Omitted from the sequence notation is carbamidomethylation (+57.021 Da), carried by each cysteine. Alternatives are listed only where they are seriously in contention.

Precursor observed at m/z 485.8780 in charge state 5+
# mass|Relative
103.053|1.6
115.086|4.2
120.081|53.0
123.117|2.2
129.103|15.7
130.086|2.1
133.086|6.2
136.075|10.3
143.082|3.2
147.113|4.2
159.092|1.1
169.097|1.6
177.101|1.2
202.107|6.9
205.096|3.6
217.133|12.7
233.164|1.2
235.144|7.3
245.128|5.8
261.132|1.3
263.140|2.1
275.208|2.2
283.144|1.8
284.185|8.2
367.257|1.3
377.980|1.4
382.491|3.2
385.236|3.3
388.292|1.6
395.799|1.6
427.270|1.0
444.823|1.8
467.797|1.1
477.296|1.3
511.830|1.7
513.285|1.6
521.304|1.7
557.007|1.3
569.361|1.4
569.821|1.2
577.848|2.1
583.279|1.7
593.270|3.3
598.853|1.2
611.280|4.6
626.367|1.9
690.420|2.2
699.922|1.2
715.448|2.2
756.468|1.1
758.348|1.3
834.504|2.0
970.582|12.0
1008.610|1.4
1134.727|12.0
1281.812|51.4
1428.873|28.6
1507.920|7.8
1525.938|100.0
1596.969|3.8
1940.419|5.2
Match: VYFGSGFAAPFFIVRHQLLKK
Confidence: very strong, 99%
Chemical formula: C120H177N29O25; Share of listed intensity explained: 75%; Backbone bonds with an ion: 11 of 20; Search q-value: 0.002
What each peak is: y(12) 1525.938; Imm-F 120.081; y(10) 1281.812; y(11) 1428.873; y(1)-H2O 129.103; y(9) 1134.727; Imm-Y 136.075; a(2) 235.144; b(2)-H2O 245.128; b(6) 611.280; y(1) 147.113; int(AA-CO) 115.086; y(13) 1596.969; int(FG) 205.096; b(6)-H2O 593.270; int(AA) 143.082; y(2) 275.208; b(2) 263.140; y(1)-NH3 130.086; y(14)++ 834.504; int(AP) 169.097; y(3) 388.292; b(7) 758.348; int(FG-CO) 177.101

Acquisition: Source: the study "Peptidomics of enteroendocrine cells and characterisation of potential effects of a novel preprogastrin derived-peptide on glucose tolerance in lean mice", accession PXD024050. Sample organism: Mus musculus. No enzymatic digestion preceded the measurement of these peptides. Acquisition was done on Q Exactive.